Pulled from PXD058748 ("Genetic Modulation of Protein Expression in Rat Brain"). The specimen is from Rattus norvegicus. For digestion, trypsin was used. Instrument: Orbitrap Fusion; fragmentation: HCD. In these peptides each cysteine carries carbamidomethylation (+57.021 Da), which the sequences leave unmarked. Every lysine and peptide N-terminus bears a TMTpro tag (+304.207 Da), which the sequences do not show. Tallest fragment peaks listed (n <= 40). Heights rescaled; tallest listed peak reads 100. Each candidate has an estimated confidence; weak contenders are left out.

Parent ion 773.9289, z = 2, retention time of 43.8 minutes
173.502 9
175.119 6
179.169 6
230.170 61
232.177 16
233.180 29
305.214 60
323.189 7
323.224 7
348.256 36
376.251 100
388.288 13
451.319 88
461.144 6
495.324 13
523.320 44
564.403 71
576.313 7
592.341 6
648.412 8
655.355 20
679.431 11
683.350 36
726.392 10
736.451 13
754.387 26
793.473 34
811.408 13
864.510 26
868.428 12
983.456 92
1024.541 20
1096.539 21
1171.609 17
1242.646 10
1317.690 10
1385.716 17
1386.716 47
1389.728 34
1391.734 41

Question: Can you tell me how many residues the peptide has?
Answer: Length: 9 residues.

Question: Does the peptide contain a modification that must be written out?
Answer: No, none to report.

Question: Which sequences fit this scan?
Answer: AFCAGGDIK
ID confidence: 99%

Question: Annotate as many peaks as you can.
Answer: 451.319 [y1] | 564.403 [y2] | 679.431 [y3] | 736.451 [y4] | 793.473 [y5] | 864.510 [y6] | 1024.541 [y7] | 1171.609 [y8] | 376.251 [b1] | 523.320 [b2] | 683.350 [b3] | 754.387 [b4] | 811.408 [b5] | 868.428 [b6] | 983.456 [b7] | 1096.539 [b8] | 348.256 [a1] | 495.324 [a2] | 655.355 [a3] | 726.392 [a4] | 305.214 [whole tag]